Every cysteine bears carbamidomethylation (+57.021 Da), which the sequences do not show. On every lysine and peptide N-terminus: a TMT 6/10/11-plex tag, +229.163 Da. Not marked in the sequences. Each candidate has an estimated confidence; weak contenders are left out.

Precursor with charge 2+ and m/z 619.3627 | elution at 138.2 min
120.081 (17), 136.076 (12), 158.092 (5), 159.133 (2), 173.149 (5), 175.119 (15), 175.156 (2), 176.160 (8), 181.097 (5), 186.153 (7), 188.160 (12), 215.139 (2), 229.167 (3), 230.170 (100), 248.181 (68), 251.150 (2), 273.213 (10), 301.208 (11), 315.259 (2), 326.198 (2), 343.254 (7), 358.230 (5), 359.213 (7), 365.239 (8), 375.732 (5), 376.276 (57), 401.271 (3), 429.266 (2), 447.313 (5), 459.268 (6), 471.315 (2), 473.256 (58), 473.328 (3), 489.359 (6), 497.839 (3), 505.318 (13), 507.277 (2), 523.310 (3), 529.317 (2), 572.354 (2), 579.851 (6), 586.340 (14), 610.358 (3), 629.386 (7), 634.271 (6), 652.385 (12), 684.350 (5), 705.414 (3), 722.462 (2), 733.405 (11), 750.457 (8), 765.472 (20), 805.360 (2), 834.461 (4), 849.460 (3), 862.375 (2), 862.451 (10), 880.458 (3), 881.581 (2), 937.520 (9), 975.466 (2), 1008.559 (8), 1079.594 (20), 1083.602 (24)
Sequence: AGDLFEK 0.99
Modified residues: only the fixed ones
Chemical formula: C51[13C]8H94N10[15N]2O16
Monoisotopic mass: 1236.7120 Da
Precursor mass error: -0.9 ppm
Cleavages seen: 6 of 6
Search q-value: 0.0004
Protein match: Intraflagellar transport protein 172 homolog (IFT172, Q9UG01)
Residues: 815-821
Taxon: Homo sapiens
Measured neutral mass: 1236.711 Da
Stretches of unproven order: none
Peaks accounted for:
ion	m/z
immonium F	120.081
cleaved tag	230.170
a(1)	273.213
b(1)	301.208
b(2)	358.230
y(1)	376.276
b(3)	473.256
y(2)	505.318
b(4)	586.340
precursor-H2O^2+	610.358
y(3)	652.385
a(5)	705.414
b(5)	733.405
y(4)	765.472
a(6)	834.461
b(6)	862.451
y(6)	937.520

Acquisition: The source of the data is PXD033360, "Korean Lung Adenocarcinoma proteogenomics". Sample source (organism): Homo sapiens. The sample was digested using trypsin. Acquisition details: instrument Q Exactive, fragmentation HCD.